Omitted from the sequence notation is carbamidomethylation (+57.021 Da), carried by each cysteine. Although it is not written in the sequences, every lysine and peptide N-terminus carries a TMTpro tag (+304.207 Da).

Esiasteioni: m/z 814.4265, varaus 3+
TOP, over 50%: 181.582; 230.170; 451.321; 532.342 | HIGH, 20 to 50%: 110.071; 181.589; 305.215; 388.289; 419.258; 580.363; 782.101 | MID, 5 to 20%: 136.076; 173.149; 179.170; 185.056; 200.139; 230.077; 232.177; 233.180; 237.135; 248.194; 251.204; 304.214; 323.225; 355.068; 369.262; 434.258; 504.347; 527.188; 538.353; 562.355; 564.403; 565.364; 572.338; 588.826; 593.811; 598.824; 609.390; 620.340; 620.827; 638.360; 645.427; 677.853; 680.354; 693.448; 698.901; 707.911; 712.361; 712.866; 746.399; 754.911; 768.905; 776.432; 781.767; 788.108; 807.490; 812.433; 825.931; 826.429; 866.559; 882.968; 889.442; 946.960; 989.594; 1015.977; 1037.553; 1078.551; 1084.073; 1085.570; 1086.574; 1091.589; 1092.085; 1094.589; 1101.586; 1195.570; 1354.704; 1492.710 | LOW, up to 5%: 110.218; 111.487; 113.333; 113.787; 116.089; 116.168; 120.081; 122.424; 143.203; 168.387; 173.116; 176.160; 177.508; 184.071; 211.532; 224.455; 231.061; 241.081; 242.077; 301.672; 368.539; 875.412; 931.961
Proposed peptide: KEEEDDS(+79.97)LNIEK
Assignment confidence: near certain, 99%
Theoretical neutral mass: 2440.2556 Da | Explained intensity: 25% | Measured neutral mass: 2440.258 Da
What each peak is: 451.32 y1 | 580.36 y2 | 693.45 y3 | 807.49 y4 | 369.26 b1++ | 866.56 b2 | 620.34 b5++ | 1354.70 b6 | 677.85 b6++ | 562.36 y2-H2O | 989.59 y6-H3PO4 | 712.36 b7-H3PO4++ | 768.91 b8-H3PO4++ | 825.93 b9-H3PO4++ | 781.77 precursor-H3PO4+++ | 305.22 intact tag | 826.43 b9-H3PO4++ isotope

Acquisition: Material from Plasmodium falciparum 3D7 was analysed. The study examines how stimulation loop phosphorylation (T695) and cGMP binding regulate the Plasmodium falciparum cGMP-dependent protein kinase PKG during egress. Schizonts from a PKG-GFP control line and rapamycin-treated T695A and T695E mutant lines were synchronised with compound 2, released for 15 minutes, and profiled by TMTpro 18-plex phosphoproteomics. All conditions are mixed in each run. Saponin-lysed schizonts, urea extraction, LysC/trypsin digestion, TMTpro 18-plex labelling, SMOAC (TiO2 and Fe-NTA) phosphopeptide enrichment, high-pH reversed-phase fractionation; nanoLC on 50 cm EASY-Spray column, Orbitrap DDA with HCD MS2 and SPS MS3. The sample: strain: 3D7; material: schizonts; treatment: compound 2 for 2 h then washout for 15 min; extract: phosphopeptides (SMOAC TiO2 and Fe-NTA), high pH reversed-phase fraction; tmt mix: PKG-GFP control, pkg T695A and pkg T695E lines (rapamycin treated), 3 biological x 2 technical replicates; fraction: 4. The digestion used trypsin. The instrument in this experiment was Orbitrap Eclipse; ions were fragmented by HCD.